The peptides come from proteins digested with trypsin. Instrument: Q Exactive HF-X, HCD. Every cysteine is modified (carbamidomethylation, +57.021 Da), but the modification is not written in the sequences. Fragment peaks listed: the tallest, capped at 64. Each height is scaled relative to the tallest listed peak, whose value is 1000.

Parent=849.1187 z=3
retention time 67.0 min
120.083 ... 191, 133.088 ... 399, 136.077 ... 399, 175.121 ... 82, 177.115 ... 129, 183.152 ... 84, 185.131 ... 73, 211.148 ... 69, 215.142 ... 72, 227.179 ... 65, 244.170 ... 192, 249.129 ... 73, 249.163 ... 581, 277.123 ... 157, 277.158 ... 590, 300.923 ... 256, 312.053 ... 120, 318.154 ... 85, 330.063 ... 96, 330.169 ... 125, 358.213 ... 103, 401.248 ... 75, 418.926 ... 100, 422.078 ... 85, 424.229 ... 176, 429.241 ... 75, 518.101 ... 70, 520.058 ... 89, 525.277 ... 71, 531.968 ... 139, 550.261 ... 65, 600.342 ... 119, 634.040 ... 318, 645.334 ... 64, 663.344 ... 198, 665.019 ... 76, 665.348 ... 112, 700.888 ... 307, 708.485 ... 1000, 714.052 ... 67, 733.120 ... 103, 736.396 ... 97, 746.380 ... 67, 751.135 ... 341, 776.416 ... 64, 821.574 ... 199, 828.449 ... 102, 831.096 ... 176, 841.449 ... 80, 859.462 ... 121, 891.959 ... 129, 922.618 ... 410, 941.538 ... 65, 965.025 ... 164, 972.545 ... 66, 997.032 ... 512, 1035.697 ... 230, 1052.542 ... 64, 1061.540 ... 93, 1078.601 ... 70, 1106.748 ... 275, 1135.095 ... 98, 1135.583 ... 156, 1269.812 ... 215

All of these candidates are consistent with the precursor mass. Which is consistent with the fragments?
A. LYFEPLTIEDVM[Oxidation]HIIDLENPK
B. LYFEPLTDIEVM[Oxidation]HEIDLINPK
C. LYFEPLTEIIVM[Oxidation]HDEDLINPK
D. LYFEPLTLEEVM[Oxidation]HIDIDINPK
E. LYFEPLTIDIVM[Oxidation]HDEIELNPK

A fits best.

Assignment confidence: 90%
Peak labels:
y2 +PK	244.170
y3 +N	358.213
y5 +LE	600.342
y7 +ID	828.449
y8 +I	941.538
y9 +H	1078.601
y14(2+)	841.449
y15(2+) +T	891.959
y17(2+) +PL	997.032
y18(2+) +E	1061.540
y19(2+) +F	1135.095
b2 +LY	277.158
b3 +F	424.229
y17-CH4SO(2+)	965.025
y18-H2O(2+)	1052.542
a2	249.163
imm. F	120.083
imm. Y	136.077
Probable second peptide in the scan: ITDVYALTLPPLLIR, 2+, precursor 849.53. Ions: y1 175.121, b2 215.142, b3 330.169, b4 429.241, b6 663.344, y6 708.485, y7 821.574, y8 922.618, y9 1035.697, y10 1106.748, y11 1269.812